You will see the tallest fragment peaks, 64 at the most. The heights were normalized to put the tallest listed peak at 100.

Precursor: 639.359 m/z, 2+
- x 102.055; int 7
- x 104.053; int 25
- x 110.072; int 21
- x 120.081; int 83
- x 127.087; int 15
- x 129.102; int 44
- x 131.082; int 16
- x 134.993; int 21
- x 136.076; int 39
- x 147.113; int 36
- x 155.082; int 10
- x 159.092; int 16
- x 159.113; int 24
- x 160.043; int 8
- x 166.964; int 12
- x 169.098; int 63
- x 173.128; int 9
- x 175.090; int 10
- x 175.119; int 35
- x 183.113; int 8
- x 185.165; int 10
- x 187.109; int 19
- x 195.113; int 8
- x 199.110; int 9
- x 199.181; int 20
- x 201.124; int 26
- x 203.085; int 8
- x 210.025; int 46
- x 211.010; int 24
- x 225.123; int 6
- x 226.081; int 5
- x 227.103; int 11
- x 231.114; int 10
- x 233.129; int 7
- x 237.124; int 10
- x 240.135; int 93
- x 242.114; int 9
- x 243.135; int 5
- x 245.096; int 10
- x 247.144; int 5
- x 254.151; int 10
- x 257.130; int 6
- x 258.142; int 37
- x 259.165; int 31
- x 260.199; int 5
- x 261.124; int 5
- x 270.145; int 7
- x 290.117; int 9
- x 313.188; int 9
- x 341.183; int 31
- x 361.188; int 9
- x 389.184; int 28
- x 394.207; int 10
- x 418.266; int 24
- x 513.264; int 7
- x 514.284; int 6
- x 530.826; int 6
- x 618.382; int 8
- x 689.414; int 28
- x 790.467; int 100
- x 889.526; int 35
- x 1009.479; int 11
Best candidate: VSAMVTASISALK
Assignment confidence: 0.99
Modified residues: none
Formula: C55H100N14O18S
Monoisotopic mass: 1276.7061 Da
Bond coverage: 9 of 12
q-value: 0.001
Peak labels:
m/z 104.053: immonium M
m/z 129.102: y1-H2O
m/z 147.113: y1
m/z 159.113: a2
m/z 169.098: b2-H2O
m/z 173.128: int VT-CO
m/z 175.090: int AM-CO
m/z 183.113: int VT-H2O
m/z 187.109: b2
m/z 201.124: int VT
m/z 203.085: int AM
m/z 231.114: int MV
m/z 240.135: b3-H2O
m/z 258.142: b3
m/z 260.199: y2
m/z 290.117: int SAM
m/z 361.188: a4
m/z 389.184: b4
m/z 418.266: y4
m/z 618.382: y6
m/z 689.414: y7
m/z 790.467: y8
m/z 889.526: y9

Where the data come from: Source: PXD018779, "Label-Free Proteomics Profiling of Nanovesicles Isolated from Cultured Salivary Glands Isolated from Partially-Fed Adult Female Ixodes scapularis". In terms of species, the sample is from Ixodes scapularis. The sample: material: salivary gland extracellular vesicles; time: partially fed adult female, 24 hours ex vivo culture; medium: L15C300 vesicle-free medium; extract: sucrose gradient vesicle fraction. Digestion was done with trypsin. Run on Q Exactive HF.